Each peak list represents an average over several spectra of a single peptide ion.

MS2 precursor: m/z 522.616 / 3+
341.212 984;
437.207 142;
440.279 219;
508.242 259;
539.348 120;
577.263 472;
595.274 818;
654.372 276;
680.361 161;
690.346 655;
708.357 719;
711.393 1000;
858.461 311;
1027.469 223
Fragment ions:
y3 +PPK	341.212
y4 +V	440.279
y5 +V	539.348
y6 +D	654.372
y7 +G	711.393
y8 +F	858.461
b4	437.207
b5 +A	508.242
b6 +S	595.274
b7 +L	708.357
b10 +FGD	1027.469
b6-H2O	577.263
b7-H2O	690.346
a7	680.361
Potential peptides:
* LAHDASLFGDVVPPK 99%
Mods: none; Calculated monoisotopic mass: 1564.8249 Da; Matched intensity: 100%; Order not fixed by the main ion series: L1-D4, P13-K15

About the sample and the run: Sample species: Zea mays. MS/MS fragmentation: CID.